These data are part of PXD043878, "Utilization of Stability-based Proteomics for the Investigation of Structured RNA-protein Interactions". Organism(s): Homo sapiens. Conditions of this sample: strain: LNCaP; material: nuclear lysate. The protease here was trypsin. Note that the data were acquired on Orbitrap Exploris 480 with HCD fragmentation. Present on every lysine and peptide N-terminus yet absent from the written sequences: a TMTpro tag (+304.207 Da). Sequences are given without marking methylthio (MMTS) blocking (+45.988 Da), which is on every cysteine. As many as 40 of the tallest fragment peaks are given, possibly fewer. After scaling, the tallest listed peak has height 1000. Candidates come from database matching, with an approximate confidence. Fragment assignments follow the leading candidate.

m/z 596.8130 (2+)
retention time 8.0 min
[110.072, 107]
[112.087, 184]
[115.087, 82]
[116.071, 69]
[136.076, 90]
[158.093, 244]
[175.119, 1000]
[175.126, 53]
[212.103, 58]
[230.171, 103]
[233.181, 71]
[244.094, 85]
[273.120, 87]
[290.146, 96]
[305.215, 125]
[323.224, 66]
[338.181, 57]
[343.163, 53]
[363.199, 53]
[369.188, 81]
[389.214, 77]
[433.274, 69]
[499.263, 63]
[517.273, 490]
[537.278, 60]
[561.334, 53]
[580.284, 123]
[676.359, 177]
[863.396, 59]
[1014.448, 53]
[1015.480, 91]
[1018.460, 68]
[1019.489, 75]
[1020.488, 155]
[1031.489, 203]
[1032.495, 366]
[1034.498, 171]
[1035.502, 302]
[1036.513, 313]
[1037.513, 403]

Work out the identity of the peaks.
175.119 y1+
290.146 y2+
389.214 y3+
517.273 y4+
433.274 b1+
561.334 b2+
676.359 b3+
158.093 y1-NH3+
273.120 y2-NH3+
499.263 y4-H2O+
343.163 int(DQV)
112.087 imm R-NH3
305.215 cleaved tag

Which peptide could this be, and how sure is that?
QQDQVDR 99%